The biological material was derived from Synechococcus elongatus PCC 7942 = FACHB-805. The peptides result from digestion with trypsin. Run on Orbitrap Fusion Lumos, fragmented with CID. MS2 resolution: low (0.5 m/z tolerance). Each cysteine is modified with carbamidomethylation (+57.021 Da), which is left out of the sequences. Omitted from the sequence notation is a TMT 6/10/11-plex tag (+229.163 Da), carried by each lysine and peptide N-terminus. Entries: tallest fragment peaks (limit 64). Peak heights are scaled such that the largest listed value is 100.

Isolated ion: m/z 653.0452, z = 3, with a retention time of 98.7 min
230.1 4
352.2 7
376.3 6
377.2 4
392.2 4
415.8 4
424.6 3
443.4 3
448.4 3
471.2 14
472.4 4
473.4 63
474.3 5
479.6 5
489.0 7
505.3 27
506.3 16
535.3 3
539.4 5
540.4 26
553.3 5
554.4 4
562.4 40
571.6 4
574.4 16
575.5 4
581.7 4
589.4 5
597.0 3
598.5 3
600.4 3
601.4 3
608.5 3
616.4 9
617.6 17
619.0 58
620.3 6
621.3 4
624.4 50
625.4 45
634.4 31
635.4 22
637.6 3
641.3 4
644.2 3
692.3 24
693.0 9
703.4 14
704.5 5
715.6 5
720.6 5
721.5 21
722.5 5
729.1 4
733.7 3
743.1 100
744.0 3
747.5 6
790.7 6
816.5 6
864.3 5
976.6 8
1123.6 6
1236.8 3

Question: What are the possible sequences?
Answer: VAEAFTQFLFTPK
ID confidence: confident

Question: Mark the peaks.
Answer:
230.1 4 unassigned
352.2 7 unassigned
376.3 6 y1
377.2 4 unassigned
392.2 4 unassigned
415.8 4 b6-18^2
424.6 3 unassigned
443.4 3 unassigned
448.4 3 unassigned
471.2 14 unassigned
472.4 4 unassigned
473.4 63 y2
474.3 5 y2+i
479.6 5 unassigned
489.0 7 unassigned
505.3 27 unassigned
506.3 16 unassigned
535.3 3 unassigned
539.4 5 unassigned
540.4 26 unassigned
553.3 5 b8-18^2
554.4 4 unassigned
562.4 40 b8^2
571.6 4 unassigned
574.4 16 y3
575.5 4 y3+i
581.7 4 unassigned
589.4 5 unassigned
597.0 3 unassigned
598.5 3 unassigned
600.4 3 b4
601.4 3 unassigned
608.5 3 unassigned
616.4 9 unassigned
617.6 17 unassigned
619.0 58 b9^2
620.3 6 unassigned
621.3 4 unassigned
624.4 50 unassigned
625.4 45 unassigned
634.4 31 unassigned
635.4 22 unassigned
637.6 3 unassigned
641.3 4 unassigned
644.2 3 unassigned
692.3 24 b10^2
693.0 9 unassigned
703.4 14 y4-18
704.5 5 unassigned
715.6 5 unassigned
720.6 5 unassigned
721.5 21 y4
722.5 5 y4+i
729.1 4 unassigned
733.7 3 unassigned
743.1 100 b11^2
744.0 3 unassigned
747.5 6 b5
790.7 6 unassigned
816.5 6 unassigned
864.3 5 unassigned
976.6 8 b7
1123.6 6 b8
1236.8 3 b9

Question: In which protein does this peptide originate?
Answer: Thiosulphate-binding protein (Synpcc7942_1686, Q31MK3), residues 267 to 279.

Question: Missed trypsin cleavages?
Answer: No site was missed.

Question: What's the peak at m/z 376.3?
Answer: m/z 376.3 is labelled y1, which refers to the last residue (K), charge 1+.